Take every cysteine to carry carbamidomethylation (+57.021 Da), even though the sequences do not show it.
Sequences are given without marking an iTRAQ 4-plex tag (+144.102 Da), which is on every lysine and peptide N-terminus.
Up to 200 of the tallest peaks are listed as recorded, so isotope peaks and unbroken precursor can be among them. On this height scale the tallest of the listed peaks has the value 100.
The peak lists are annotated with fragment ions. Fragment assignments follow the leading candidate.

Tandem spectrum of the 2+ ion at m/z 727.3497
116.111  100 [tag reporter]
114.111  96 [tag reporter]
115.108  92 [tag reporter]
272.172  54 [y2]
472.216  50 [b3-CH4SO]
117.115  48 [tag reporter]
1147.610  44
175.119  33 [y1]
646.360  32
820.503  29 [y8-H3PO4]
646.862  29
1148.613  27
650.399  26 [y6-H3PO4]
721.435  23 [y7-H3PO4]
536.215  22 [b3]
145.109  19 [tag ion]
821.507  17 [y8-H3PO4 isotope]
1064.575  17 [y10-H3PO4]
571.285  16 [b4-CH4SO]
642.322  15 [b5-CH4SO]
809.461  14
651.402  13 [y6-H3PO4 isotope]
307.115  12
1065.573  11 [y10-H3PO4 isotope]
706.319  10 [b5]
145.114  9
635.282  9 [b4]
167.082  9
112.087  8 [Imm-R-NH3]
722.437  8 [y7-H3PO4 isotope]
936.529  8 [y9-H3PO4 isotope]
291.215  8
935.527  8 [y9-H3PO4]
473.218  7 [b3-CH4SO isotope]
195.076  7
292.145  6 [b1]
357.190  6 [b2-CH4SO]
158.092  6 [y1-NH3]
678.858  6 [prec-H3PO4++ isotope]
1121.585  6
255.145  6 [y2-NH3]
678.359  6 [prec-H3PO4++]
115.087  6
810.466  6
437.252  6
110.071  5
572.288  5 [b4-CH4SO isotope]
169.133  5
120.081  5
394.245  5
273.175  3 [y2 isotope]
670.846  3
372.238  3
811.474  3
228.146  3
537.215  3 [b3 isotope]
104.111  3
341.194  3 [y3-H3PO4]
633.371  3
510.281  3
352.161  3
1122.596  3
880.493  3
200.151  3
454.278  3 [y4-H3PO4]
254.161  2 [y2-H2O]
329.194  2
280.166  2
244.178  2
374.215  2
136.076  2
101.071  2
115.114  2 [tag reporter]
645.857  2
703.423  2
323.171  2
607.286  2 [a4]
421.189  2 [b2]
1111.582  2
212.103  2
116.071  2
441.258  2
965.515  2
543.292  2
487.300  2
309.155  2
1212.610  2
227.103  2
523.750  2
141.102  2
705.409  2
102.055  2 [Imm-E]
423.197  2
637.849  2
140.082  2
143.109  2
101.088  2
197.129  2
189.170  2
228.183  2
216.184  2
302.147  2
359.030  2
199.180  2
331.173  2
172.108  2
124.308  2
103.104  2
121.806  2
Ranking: {"M(+15.99)EDVAPVLS(+79.97)PR": 0.99}
Mass error: +2.9 ppm
Observed mass: 1452.685 Da
Residues whose order the peaks leave open: P6-S9

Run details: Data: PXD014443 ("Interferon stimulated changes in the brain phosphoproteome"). The sample under study is from Mus musculus. Conditions of this sample: material: primary astrocytes; extract: singly phosphorylated peptides; fraction: 2. Proteolytic enzyme: trypsin. Spectra were acquired on Q Exactive.